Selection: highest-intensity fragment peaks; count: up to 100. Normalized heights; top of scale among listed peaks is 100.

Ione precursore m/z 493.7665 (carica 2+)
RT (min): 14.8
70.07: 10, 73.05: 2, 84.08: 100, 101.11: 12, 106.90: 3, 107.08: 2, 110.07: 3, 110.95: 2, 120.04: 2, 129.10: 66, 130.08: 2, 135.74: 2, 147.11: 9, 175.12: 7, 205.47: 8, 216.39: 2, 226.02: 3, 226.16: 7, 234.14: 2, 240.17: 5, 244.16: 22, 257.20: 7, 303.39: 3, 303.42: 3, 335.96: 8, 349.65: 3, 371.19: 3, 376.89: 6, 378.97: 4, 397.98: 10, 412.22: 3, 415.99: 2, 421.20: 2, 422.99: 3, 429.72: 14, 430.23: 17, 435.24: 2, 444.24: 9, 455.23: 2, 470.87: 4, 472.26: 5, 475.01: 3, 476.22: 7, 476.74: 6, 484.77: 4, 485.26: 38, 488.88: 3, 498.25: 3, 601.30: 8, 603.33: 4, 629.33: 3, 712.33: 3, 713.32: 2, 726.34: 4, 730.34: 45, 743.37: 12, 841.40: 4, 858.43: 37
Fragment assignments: 147.11 y1, 244.16 y2, 472.26 y4, 601.30 y5, 730.34 y6, 858.43 y7, 429.72 y7^2, 257.20 b2, 629.33 b5, 743.37 b6, 129.10 y1-H2O, 130.08 y1-NH3, 226.16 y2-H2O, 455.23 y4-NH3, 712.33 y6-H2O, 713.32 y6-NH3, 841.40 y7-NH3, 421.20 y7-NH3^2, 240.17 b2-NH3, 726.34 b6-NH3, 101.11 a1, 484.77 precursor-H2O^2, 485.26 precursor-NH3^2, 70.07 imm. P, 84.08 imm. K-NH3
Proposed peptide: KKEENNPK
Est. probability: 99%
Next best: -
Share of listed intensity explained: 74%; Protein: Nuclear speckle splicing regulatory protein 1 (NSRP1, Q9H0G5); Position in protein: 85-92; Protein's organism: Homo sapiens; Neutral mass: 985.518 Da; Order taken from the database: none

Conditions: Organism of origin: Homo sapiens. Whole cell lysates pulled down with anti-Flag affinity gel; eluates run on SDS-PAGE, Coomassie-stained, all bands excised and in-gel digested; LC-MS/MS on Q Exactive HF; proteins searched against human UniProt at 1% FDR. Sample conditions: material: cells; extract: anti-Flag immunoprecipitation. Digested with trypsin. Instrument: Q Exactive HF (fragmentation by HCD).